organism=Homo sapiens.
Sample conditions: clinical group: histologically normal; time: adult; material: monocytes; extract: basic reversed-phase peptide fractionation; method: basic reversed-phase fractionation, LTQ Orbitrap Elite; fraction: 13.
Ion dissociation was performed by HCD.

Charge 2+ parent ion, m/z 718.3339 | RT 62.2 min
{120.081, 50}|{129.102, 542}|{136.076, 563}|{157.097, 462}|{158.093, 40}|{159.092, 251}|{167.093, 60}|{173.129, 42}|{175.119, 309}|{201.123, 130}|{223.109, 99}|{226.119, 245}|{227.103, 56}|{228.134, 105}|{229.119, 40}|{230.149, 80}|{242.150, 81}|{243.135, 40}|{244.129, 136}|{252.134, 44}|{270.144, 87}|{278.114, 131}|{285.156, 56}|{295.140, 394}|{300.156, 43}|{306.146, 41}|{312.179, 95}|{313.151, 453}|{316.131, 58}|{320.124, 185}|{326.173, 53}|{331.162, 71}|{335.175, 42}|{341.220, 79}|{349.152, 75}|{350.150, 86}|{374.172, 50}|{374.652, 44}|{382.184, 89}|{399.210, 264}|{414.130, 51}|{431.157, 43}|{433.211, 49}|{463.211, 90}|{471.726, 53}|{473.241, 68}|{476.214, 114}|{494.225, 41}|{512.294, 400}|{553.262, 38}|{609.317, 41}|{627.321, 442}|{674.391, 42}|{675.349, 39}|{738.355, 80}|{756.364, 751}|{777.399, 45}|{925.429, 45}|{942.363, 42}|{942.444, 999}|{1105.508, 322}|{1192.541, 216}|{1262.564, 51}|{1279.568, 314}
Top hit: [+43.0058]-LSSYWEDISHR
Probability: 0.99
PTMs: carbamylation on the N-terminus
Formula: C63H90N18O21
Species: Homo sapiens
Order not fixed by the main ion series: none
Annotated peaks: 129.102 a_1+ | 136.076 immonium Y | 157.097 b_1+ | 158.093 y_1-NH3+ | 159.092 immonium W | 173.129 internal IS-CO | 175.119 y_1+ | 201.123 internal IS | 226.119 b_2-H2O+ | 229.119 internal DI | 244.129 b_2+ | 312.179 y_2+ | 313.151 b_3-H2O+ | 316.131 internal WE | 331.162 b_3+ | 350.150 internal YW | 382.184 y_3-NH3+ | 399.210 y_3+ | 431.157 internal WED | 463.211 y_7-NH3++ | 471.726 y_7++ | 476.214 b_4-H2O+ | 494.225 b_4+ | 512.294 y_4+ | 553.262 y_8++ | 609.317 y_5-H2O+ | 627.321 y_5+ | 738.355 y_6-H2O+ | 756.364 y_6+ | 942.444 y_7+ | 1105.508 y_8+ | 1192.541 y_9+ | 1279.568 y_10+